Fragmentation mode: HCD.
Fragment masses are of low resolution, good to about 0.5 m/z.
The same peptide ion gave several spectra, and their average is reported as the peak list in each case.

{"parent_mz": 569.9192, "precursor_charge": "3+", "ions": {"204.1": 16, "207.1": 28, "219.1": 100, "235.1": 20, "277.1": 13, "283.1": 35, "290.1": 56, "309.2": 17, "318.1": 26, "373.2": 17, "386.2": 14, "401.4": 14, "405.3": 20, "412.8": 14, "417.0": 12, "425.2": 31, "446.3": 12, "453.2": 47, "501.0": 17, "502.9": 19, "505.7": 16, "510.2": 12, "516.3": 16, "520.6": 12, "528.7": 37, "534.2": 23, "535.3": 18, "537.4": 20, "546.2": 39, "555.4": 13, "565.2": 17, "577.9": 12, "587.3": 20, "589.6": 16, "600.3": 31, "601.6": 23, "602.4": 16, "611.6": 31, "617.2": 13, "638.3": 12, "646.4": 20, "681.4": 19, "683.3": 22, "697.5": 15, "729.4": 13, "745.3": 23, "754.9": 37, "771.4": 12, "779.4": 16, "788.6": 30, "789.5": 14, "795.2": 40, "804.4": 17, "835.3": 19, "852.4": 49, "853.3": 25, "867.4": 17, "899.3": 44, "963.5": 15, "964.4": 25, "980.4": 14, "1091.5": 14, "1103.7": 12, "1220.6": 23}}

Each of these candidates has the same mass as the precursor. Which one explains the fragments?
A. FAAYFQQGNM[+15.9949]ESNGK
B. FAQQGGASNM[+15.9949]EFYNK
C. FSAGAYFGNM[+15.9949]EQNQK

Best fit: A
b and y ions with a match: 13 for A, 5 for B and 3 for C.

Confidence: firm
Peak identities:
m/z 204.1: y2
m/z 219.1: b2
m/z 290.1: b3
m/z 318.1: y3
m/z 405.3: y4
m/z 425.2: a4
m/z 453.2: b4
m/z 534.2: y5
m/z 600.3: b5
m/z 681.4: y6
m/z 745.3: y13 2+
m/z 795.2: y7
m/z 835.3: y8-NH3
m/z 852.4: y8
m/z 853.3: y8 M+1
m/z 980.4: y9
m/z 1091.5: y10-NH3